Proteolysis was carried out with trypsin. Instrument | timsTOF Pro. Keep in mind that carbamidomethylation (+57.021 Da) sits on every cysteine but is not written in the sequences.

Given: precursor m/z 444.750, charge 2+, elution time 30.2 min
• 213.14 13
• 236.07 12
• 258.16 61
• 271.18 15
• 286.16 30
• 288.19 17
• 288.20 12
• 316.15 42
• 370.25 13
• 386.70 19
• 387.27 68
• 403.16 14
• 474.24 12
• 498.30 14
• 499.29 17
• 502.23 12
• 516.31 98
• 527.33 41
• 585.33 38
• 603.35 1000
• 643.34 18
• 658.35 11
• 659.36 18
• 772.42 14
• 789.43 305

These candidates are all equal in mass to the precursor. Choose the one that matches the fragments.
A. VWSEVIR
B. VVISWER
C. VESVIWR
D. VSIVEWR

A: VWSEVIR. Matched b and y ions by option: 7 for A, 2 for B, 2 for C and 1 for D.

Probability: 0.99
Peak annotations: a2 258.16; y2-NH3 271.18; b2 286.16; y2 288.20; internal-SEV 316.15; y3-NH3 370.25; y6-NH3^2 386.70; y3 387.27; internal-WSE 403.16; y4-H2O 498.30; y4-NH3 499.29; b4 502.23; y4 516.31; y5-H2O 585.33; y5 603.35; y6 789.43